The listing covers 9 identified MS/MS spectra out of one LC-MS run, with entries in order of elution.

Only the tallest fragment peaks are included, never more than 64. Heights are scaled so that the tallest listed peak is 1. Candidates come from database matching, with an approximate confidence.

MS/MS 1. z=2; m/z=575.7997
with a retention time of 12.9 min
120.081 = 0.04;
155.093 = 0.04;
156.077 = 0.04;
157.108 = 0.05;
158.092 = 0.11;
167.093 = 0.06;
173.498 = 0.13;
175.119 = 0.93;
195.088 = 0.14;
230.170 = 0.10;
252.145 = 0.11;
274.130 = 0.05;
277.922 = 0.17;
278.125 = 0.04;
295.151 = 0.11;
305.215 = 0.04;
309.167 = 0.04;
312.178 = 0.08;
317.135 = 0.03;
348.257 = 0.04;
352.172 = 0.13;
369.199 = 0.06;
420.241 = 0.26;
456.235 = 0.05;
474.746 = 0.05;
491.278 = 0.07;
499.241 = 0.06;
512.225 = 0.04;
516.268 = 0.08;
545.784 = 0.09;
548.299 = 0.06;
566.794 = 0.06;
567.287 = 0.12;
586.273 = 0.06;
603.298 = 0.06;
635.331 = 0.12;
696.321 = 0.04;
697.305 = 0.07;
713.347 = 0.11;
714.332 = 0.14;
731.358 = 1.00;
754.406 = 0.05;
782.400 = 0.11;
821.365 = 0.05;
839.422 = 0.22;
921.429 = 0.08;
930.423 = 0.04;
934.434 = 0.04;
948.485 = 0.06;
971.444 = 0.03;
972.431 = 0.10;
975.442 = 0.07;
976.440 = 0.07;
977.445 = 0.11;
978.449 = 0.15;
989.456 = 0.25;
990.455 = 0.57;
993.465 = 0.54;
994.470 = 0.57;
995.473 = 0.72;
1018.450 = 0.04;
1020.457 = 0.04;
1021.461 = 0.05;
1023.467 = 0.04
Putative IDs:
- [TMTpro]-DQSFGHR - firm
Elemental formula: C43[13C]7H76N14[15N]2O15; Intensity explained: 47%; Taxon: Rattus norvegicus; Order taken from the database: none
Labelled peaks: 120.081 = imm(F), 157.108 = y1-H2O+, 158.092 = y1-NH3+, 167.093 = int(GH-CO), 175.119 = y1+, 195.088 = int(GH), 295.151 = y2-NH3+, 305.215 = cleaved tag, 312.178 = y2+, 352.172 = y3-NH3+, 369.199 = y3+, 420.241 = b1+, 499.241 = y4-NH3+, 516.268 = y4+, 548.299 = b2+, 566.794 = parent-H2O++, 567.287 = parent-NH3++, 586.273 = y5-NH3+, 603.298 = y5+, 635.331 = b3+, 713.347 = y6-H2O+, 714.332 = y6-NH3+, 731.358 = y6+, 754.406 = a4+, 782.400 = b4+, 839.422 = b5+

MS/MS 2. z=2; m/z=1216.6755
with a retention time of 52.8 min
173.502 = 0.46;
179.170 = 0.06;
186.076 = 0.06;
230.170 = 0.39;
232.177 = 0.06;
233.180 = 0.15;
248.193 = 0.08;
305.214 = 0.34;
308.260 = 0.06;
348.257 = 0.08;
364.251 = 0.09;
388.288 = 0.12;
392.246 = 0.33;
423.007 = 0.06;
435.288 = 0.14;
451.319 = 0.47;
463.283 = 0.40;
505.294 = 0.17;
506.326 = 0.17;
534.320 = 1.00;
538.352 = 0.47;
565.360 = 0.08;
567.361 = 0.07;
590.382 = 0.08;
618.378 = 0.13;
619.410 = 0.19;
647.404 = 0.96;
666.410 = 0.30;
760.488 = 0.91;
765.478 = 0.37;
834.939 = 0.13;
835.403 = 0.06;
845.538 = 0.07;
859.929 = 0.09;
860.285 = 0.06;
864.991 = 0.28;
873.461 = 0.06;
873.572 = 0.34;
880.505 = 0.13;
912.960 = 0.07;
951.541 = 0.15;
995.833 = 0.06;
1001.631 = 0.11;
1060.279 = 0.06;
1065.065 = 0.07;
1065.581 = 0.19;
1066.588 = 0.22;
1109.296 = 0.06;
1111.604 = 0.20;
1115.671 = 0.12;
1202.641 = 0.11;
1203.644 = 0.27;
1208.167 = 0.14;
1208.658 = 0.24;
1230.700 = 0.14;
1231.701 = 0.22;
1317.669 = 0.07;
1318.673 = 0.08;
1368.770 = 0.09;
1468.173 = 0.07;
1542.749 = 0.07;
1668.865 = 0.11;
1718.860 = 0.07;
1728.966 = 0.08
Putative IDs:
- [TMTpro]-SAALLLQNDHNADVQSK[TMTpro] - firm
Elemental formula: C92[13C]14H176N26[15N]4O34; Intensity explained: 66%; Order taken from the database: none
Labelled peaks: 305.214 = cleaved tag, 364.251 = a1+, 392.246 = b1+, 435.288 = a2+, 451.319 = y1+, 463.283 = b2+, 506.326 = a3+, 534.320 = b3+, 538.352 = y2+, 619.410 = a4+, 647.404 = b4+, 666.410 = y3+, 760.488 = b5+, 765.478 = y4+, 873.572 = b6+, 880.505 = y5+, 951.541 = y6+, 1001.631 = b7+, 1065.581 = y7+, 1066.588 = y7+ M+1, 1115.671 = b8+, 1202.641 = y8+, 1208.167 = parent-NH3++, 1208.658 = parent-NH3++ M+1, 1230.700 = b9+, 1317.669 = y9+, 1318.673 = y9+ M+1, 1542.749 = y11-NH3+

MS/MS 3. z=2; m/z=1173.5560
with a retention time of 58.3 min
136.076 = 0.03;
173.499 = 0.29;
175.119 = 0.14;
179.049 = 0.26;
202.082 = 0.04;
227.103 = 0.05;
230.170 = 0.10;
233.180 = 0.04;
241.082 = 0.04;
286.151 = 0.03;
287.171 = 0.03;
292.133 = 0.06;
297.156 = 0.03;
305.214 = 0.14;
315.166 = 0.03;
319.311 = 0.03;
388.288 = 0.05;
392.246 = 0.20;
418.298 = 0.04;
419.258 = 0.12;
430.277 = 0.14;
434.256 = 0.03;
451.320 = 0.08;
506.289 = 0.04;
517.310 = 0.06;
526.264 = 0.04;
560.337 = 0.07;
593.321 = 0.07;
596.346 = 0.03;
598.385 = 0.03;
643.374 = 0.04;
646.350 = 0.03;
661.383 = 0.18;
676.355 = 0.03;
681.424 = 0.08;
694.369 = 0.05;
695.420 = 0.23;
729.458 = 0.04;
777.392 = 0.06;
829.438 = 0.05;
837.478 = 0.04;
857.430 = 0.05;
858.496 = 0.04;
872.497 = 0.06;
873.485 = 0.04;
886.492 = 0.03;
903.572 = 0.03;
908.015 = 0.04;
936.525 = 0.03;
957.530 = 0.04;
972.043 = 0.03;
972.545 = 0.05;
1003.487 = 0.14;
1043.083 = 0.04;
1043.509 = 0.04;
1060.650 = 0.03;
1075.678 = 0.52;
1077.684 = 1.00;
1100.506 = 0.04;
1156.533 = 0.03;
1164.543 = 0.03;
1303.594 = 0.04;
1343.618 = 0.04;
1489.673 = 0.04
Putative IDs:
- [TMTpro]-NSSTYWEGNPEMETLQR - firm
Elemental formula: C94[13C]7H153N25[15N]2O35S; Intensity explained: 23%; Taxon: Rattus norvegicus; Order taken from the database: E7-N9, P10-E11, T14-Q16
Labelled peaks: 136.076 = imm(Y), 175.119 = y1+, 286.151 = y2-NH3+, 305.214 = cleaved tag, 419.258 = b1+, 506.289 = b2+, 517.310 = y4+, 593.321 = b3+, 646.350 = y5+, 676.355 = b4-H2O+, 694.369 = b4+, 777.392 = y6+, 829.438 = a5+, 857.430 = b5+, 1003.487 = y8+, 1043.509 = b6+, 1100.506 = y9-NH3+, 1156.533 = y10-H2O+, 1164.543 = parent-H2O++, 1303.594 = y11+, 1343.618 = b9+, 1489.673 = y12+

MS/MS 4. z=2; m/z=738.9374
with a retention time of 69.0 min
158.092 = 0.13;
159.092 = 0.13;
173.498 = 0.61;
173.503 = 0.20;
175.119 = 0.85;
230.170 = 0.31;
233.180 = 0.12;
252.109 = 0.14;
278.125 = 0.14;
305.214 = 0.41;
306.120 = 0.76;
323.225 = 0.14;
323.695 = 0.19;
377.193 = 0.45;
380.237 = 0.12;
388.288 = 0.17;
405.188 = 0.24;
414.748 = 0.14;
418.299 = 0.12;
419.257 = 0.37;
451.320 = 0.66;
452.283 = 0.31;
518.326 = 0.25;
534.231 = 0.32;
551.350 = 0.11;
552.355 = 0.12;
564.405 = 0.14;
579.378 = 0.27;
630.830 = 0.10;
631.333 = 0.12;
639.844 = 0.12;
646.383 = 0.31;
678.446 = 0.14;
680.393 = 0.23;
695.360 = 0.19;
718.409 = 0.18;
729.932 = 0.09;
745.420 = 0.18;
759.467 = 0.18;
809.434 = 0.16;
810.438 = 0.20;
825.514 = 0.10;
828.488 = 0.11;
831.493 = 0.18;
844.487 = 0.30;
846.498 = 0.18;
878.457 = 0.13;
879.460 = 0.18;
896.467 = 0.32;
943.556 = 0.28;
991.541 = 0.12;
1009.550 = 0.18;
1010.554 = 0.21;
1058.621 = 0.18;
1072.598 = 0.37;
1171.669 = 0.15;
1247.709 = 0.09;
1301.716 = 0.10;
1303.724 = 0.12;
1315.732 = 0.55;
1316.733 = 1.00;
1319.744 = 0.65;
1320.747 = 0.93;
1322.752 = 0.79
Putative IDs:
- [TMTpro]-NVQLSLLTER - firm
Elemental formula: C58[13C]7H114N16[15N]2O20; Intensity explained: 20%; Taxon: Rattus norvegicus; Order taken from the database: L6-E9
Labelled peaks: 158.092 = y1-NH3+, 175.119 = y1+, 305.214 = cleaved tag, 419.257 = b1+, 518.326 = b2+, 646.383 = b3+, 718.409 = y6+, 729.932 = parent-H2O++, 759.467 = b4+, 828.488 = b5-H2O+, 831.493 = y7+, 846.498 = b5+, 1058.621 = y9+

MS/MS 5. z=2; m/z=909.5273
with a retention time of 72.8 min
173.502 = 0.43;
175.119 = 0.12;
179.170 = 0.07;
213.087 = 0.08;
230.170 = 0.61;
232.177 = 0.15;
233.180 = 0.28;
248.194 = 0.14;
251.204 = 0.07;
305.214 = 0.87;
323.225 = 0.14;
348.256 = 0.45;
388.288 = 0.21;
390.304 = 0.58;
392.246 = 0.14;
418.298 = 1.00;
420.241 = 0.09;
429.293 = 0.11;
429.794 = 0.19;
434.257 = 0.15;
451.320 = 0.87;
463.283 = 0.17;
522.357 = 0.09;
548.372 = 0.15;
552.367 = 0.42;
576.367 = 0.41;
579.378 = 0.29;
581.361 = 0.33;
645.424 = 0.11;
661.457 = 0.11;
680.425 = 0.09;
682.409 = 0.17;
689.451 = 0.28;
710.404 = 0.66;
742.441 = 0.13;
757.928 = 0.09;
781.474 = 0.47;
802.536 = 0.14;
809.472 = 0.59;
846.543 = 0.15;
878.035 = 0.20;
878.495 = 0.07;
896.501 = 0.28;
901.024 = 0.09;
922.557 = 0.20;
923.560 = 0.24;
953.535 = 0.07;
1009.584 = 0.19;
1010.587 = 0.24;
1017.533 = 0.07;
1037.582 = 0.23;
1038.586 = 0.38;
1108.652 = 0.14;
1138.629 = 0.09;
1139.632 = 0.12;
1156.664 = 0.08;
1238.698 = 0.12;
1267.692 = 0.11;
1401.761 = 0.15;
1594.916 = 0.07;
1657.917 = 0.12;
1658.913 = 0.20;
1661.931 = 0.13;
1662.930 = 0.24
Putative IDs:
- [TMTpro]-LYEVIDTQTK[TMTpro] - firm
Elemental formula: C70[13C]14H138N14[15N]4O25; Intensity explained: 50%; Taxon: Rattus norvegicus; Order taken from the database: none
Labelled peaks: 305.214 = cleaved tag, 390.304 = a1+, 418.298 = b1+, 451.320 = y1+, 552.367 = y2+, 581.361 = b2+, 680.425 = y3+, 682.409 = a3+, 710.404 = b3+, 781.474 = y4+, 809.472 = b4+, 878.495 = y5-H2O+, 896.501 = y5+, 901.024 = parent-NH3++, 922.557 = b5+, 1009.584 = y6+, 1010.587 = y6+ M+1, 1037.582 = b6+, 1108.652 = y7+, 1138.629 = b7+, 1139.632 = b7+ M+1

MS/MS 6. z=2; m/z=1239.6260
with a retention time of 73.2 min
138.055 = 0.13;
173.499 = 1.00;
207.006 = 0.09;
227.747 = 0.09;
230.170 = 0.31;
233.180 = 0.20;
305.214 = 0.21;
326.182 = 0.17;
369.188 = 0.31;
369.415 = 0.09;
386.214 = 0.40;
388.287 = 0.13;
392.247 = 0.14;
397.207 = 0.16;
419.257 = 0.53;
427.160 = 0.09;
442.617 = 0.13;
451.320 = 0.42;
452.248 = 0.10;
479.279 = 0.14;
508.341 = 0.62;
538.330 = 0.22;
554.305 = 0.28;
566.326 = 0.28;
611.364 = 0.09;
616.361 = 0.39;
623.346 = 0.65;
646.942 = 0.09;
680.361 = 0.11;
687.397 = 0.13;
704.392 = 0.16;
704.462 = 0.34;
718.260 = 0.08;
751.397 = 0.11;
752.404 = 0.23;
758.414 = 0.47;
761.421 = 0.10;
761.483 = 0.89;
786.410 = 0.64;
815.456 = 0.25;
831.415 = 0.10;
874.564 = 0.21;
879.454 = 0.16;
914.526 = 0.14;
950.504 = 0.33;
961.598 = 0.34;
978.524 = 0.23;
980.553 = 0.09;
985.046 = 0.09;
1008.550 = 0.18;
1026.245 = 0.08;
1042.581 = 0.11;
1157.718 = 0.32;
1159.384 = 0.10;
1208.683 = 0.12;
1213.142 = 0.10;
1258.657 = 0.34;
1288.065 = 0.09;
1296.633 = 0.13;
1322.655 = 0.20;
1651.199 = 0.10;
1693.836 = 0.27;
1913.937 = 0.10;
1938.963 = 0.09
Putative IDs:
- [TMTpro]-NFGYPLGEMSQPTPTPAPGGR - good
Elemental formula: C104[13C]7H169N27[15N]2O33S; Intensity explained: 32%; Taxon: Rattus norvegicus; Order taken from the database: P5-E8, M9-Q11, P12-T13, P14-T15, P16-A17, P18-R21
Labelled peaks: 305.214 = cleaved tag, 369.188 = y4-NH3+, 386.214 = y4+, 397.207 = int(PLGE), 419.257 = b1+, 538.330 = a2+, 554.305 = y6+, 566.326 = b2+, 623.346 = b3+, 752.404 = y8+, 758.414 = a4+, 786.410 = b4+, 950.504 = y10+, 1296.633 = y13+

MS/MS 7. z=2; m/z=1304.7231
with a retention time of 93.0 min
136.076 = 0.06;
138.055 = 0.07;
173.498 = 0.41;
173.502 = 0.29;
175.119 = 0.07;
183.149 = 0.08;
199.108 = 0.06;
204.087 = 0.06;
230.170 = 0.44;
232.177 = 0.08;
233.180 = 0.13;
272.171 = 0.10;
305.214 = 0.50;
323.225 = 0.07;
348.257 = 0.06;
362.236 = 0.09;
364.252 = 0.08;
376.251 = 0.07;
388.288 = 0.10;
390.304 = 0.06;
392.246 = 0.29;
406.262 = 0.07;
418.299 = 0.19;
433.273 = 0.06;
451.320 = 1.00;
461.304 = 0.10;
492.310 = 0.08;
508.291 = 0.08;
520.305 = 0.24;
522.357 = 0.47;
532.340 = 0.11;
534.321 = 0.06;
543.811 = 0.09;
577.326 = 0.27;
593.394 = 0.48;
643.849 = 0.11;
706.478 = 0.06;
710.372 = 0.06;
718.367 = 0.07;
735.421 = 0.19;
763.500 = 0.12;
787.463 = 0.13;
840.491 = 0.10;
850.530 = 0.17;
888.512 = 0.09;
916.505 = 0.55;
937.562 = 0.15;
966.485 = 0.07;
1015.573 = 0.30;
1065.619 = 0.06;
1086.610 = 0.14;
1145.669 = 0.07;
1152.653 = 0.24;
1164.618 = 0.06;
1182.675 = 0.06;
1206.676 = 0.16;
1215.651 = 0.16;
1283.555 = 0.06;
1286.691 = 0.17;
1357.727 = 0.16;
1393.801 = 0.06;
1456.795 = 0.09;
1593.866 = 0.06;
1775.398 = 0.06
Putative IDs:
- [TMTpro]-SQGPLEVAEAAVSQSSGLAAK[TMTpro] - firm
Elemental formula: C100[13C]14H192N26[15N]4O38; Intensity explained: 60%; Order taken from the database: P4-L5
Labelled peaks: 305.214 = cleaved tag, 364.252 = a1+, 392.246 = b1+, 451.320 = y1+, 492.310 = a2+, 520.305 = b2+, 522.357 = y2+, 577.326 = b3+, 593.394 = y3+, 706.478 = y4+, 763.500 = y5+, 787.463 = b5+, 850.530 = y6+, 888.512 = a6+, 916.505 = b6+, 937.562 = y7+, 1015.573 = b7+, 1065.619 = y8+, 1086.610 = b8+, 1152.653 = y9+, 1215.651 = b9+, 1286.691 = b10+, 1357.727 = b11+, 1393.801 = y12+, 1456.795 = b12+, 1593.866 = y14+

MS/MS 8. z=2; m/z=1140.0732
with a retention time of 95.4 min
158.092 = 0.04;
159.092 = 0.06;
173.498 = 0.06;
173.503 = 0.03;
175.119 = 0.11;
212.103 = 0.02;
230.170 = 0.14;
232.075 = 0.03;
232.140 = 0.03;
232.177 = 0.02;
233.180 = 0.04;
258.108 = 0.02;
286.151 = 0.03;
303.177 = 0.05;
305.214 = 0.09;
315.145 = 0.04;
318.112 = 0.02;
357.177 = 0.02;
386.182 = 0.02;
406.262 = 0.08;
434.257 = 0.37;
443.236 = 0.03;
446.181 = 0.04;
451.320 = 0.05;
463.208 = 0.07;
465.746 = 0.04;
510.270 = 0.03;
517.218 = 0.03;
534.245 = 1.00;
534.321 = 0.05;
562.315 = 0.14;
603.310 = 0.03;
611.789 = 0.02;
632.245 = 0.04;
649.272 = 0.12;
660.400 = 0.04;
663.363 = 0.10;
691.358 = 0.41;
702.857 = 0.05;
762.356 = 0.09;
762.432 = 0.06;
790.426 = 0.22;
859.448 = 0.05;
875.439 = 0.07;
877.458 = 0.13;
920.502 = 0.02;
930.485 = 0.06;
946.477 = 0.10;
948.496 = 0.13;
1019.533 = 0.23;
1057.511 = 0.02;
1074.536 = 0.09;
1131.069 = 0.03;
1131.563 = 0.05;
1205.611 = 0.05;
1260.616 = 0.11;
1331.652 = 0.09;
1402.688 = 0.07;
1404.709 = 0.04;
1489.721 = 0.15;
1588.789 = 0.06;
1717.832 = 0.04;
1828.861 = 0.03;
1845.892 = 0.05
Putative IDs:
- [TMTpro]-EQEVSAAWQALLDAC[Carbamidomethyl]AGR - firm
Elemental formula: C91[13C]7H156N26[15N]2O32S; Intensity explained: 89%; Order taken from the database: none
Labelled peaks: 158.092 = y1-NH3+, 159.092 = imm(W), 175.119 = y1+, 232.075 = int(AC[Carbamidomethyl]), 232.140 = y2+, 258.108 = int(QE), 286.151 = y3-NH3+, 303.177 = y3+, 305.214 = cleaved tag, 315.145 = int(WQ), 357.177 = int(QEV), 386.182 = int(AWQ), 406.262 = a1+, 434.257 = b1+, 446.181 = y4-NH3+, 463.208 = y4+, 517.218 = y5-NH3+, 534.245 = y5+, 534.321 = a2+, 562.315 = b2+, 632.245 = y6-NH3+, 649.272 = y6+, 663.363 = a3+, 691.358 = b3+, 762.356 = y7+, 762.432 = a4+, 790.426 = b4+, 859.448 = b5-H2O+, 875.439 = y8+, 877.458 = b5+, 920.502 = a6+, 930.485 = b6-H2O+, 946.477 = y9+, 948.496 = b6+, 1019.533 = b7+, 1057.511 = y10-NH3+, 1074.536 = y10+, 1131.069 = parent-H2O++, 1131.563 = parent-NH3++, 1205.611 = b8+, 1260.616 = y11+, 1331.652 = y12+, 1402.688 = y13+, 1404.709 = b10+, 1489.721 = y14+, 1588.789 = y15+, 1717.832 = y16+, 1828.861 = y17-NH3+, 1845.892 = y17+

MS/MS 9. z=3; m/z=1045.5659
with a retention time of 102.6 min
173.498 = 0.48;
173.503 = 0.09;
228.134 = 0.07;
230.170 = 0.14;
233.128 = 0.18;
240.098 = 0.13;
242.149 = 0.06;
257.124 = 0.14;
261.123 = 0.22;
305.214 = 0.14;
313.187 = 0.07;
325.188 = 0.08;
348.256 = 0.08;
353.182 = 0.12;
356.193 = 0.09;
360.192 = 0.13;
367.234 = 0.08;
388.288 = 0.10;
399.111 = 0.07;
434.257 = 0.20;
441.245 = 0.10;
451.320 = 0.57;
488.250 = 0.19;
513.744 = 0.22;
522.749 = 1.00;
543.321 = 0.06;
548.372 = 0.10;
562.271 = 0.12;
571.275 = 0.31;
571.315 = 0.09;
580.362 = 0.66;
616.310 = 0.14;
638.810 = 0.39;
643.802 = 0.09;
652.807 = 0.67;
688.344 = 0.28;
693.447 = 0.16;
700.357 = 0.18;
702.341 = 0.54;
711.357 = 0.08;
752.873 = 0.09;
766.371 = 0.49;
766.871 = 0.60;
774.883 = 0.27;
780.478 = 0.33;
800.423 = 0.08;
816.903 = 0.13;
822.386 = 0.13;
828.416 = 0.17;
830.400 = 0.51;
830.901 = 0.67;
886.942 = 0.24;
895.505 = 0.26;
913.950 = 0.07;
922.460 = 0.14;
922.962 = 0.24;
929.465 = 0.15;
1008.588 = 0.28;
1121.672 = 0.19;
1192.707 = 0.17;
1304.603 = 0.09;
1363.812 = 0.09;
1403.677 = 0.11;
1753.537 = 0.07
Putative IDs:
- [TMTpro]-EHEQTDPYVQQIAVAILDSLEK[TMTpro] - firm
Elemental formula: C127[13C]14H226N30[15N]4O45; Intensity explained: 79%; Taxon: Rattus norvegicus; Order taken from the database: none
Labelled peaks: 228.134 = int(VQ), 233.128 = int(PY-CO), 242.149 = int(QI), 257.124 = int(QQ), 261.123 = int(PY), 305.214 = cleaved tag, 313.187 = int(QIA), 356.193 = int(VQQ), 360.192 = int(PYV), 434.257 = b1+, 441.245 = int(QQIA), 451.320 = y1+, 488.250 = int(PYVQ), 513.744 = b6-H2O++, 522.749 = b6++, 543.321 = a2+, 562.271 = b7-H2O++, 571.275 = b7++, 571.315 = b2+, 580.362 = y2+, 616.310 = int(PYVQQ), 643.802 = b8-H2O++, 652.807 = b8++, 693.447 = y3+, 700.357 = b3+, 702.341 = b9++, 766.371 = b10++, 766.871 = b10++ M+1, 780.478 = y4+, 800.423 = a4+, 828.416 = b4+, 830.400 = b11++, 830.901 = b11++ M+1, 886.942 = b12++, 895.505 = y5+, 913.950 = b13-NH3++, 922.460 = b13++, 922.962 = b13++ M+1, 929.465 = b5+, 1008.588 = y6+, 1121.672 = y7+, 1192.707 = y8+, 1304.603 = b8+, 1403.677 = b9+

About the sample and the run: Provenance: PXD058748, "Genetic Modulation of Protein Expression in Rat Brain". This sample is of Rattus norvegicus origin. Experimental condition: material: whole brain. Digestion: trypsin. Spectra were acquired by HCD fragmentation; the instrument was Orbitrap Fusion.